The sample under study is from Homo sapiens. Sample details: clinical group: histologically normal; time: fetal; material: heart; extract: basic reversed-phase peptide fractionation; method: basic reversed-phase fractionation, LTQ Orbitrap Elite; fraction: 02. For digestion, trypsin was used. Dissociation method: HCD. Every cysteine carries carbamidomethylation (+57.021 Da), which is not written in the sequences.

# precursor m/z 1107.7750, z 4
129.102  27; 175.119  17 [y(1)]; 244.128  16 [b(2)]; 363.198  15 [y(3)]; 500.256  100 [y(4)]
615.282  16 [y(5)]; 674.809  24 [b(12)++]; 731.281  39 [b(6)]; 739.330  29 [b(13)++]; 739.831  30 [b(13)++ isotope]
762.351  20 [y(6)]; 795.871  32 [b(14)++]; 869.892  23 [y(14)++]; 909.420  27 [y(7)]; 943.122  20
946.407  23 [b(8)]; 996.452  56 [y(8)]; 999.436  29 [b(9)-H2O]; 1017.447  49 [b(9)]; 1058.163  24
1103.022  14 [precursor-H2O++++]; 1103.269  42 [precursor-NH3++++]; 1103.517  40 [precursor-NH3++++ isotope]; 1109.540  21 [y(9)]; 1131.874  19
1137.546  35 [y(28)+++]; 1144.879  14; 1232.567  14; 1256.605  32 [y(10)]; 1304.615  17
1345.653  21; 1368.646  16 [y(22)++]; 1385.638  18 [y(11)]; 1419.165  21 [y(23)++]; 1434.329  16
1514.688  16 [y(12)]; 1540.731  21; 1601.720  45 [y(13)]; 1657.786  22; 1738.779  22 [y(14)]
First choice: KDEENDSKAPPHELTEEEKQQILHSEEFLSFFDHSTR picked at isotope +1 (high)
Molecular formula: C192H288N52O69; Theoretical neutral mass: 4426.0626 Da; From protein: Cytoplasmic dynein 1 intermediate chain 2 (DYNC1I2, Q13409); Organism: Homo sapiens; Residues the ladder does not order: K1-D2, E3-D6, S7-K8, P10-H12, E16-L23, S35-T36